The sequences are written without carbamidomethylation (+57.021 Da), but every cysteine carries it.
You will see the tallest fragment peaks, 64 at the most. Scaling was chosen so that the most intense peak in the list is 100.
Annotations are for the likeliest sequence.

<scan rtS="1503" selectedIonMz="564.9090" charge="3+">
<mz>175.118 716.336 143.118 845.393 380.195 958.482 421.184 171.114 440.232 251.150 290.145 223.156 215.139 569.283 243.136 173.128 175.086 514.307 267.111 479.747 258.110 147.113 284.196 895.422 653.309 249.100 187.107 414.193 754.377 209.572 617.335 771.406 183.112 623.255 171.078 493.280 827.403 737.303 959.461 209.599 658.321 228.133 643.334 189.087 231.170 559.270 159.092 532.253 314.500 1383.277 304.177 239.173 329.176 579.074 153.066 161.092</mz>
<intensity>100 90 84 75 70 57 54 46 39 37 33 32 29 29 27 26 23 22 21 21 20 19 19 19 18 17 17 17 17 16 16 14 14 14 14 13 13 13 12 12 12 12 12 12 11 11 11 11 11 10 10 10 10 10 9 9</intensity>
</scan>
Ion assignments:
175.118 → y1+ +R
290.145 → y2+ +D
623.255 → y4+ +WM[Oxidation]
737.303 → y5+ +N
243.136 → b2+ +IE
380.195 → b3+ +H
493.280 → b4+ +I
653.309 → b5+ +C
215.139 → a2+
159.092 → immonium W
Top hit: IEHICTSDNWM[Oxidation]DR
How sure: fairly high
Close rivals: IEHICTSDNW[Oxidation]MDR - very low
Modifications: oxidation on M11
Formula: C69H105N21O25S2
Calculated monoisotopic mass: 1691.7032 Da
Backbone bonds with an ion: 8 of 12
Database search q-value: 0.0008
Source protein: Epididymal secretory protein E3-beta (EDDM3B, P56851)
Taxon: Homo sapiens

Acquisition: Organism(s): Homo sapiens. The study compares the proteome of whole ejaculate with the proteomes of seminal plasma and spermatozoa separated from the same ejaculate. The aim is to judge whether ejaculate can serve as a simple specimen for protein markers of male fertility. Semen came from three healthy normozoospermic fertile donors; each fraction was measured by label-free shotgun proteomics with technical replicate injections. Experimental condition: material: whole ejaculate; clinical group: healthy normozoospermic fertile. Cleaved with trypsin. MS instrument: Q Exactive HF.